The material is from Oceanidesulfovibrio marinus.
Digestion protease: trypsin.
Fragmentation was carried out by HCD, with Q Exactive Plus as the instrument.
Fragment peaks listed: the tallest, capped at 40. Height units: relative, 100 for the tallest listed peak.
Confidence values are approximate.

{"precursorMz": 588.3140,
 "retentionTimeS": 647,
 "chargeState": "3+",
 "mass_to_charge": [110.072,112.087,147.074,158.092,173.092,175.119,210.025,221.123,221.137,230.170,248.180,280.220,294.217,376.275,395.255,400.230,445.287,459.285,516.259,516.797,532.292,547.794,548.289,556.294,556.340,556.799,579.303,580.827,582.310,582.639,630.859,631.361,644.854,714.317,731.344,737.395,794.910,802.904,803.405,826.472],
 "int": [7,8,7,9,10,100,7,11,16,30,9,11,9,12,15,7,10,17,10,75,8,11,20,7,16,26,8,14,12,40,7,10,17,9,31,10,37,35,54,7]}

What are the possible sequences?
(+229.16)-K(+229.16)W(+15.99)QDQQGQDR [probable]

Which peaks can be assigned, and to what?
immonium R-17 (112.087), y1-17 (158.092), y1 (175.119), intact tag (230.170), b1^2 (294.217), b2^2 (395.255), b3^2 (459.285), b4^2 (516.797), b5^2 (580.827), p-18^3 (582.310), p-17^3 (582.639), b6^2 (644.854), y6-17 (714.317), y6 (731.344), b8^2 (737.395), b9^2 (794.910)

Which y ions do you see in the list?
y1 and y6.

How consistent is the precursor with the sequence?
Calculated m/z: 588.3127; error: +2.1 ppm.